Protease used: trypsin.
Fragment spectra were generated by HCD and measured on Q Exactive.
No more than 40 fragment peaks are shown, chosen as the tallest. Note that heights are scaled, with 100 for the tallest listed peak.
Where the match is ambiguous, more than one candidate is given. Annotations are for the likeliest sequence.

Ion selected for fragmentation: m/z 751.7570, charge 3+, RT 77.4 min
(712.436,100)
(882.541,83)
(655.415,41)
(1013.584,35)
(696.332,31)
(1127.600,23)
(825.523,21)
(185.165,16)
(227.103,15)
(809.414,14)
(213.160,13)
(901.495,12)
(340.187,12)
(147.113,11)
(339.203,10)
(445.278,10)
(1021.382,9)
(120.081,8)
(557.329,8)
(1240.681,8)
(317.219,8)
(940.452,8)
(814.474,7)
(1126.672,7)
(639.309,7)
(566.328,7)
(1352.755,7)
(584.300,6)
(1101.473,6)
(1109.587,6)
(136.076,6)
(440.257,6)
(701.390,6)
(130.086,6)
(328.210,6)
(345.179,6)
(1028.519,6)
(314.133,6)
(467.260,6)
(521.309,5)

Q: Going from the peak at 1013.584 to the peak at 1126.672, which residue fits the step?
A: The gap equals 113.088 and corresponds to leucine or isoleucine (L/I), which has a residue mass of 113.084.

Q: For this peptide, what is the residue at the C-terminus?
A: Lysine, K.

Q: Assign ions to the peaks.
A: [(147.113, "y1 +K"), (317.219, "y3 +AV"), (445.278, "y4 +Q"), (655.415, "y6 +PI"), (328.210, "y6 2+"), (712.436, "y7 +G"), (825.523, "y8 +L"), (882.541, "y9 +G"), (1013.584, "y10 +M"), (1126.672, "y11 +I"), (1352.755, "y13 +PE"), (213.160, "b2 +IV"), (557.329, "b6"), (701.390, "b8 +SG"), (814.474, "b9 +L"), (901.495, "b10 +S"), (1127.600, "b12 +PE"), (1240.681, "b13 +I"), (130.086, "y1-NH3"), (440.257, "b5-H2O"), (1109.587, "b12-H2O"), (185.165, "a2"), (227.103, "internal PE"), (314.133, "internal SPE"), (339.203, "internal PIQ"), (340.187, "internal PEI"), (345.179, "internal VSTG")]

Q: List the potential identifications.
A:
#1 IVSTGVSGLSPEIMGLGPIQAVK (confidence 0.99)

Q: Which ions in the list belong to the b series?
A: b2, b6, b8, b9, b10, b12 and b13.

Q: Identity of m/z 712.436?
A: Peak m/z 712.436 -> y7: the last 7 residues (GPIQAVK), charge 1+.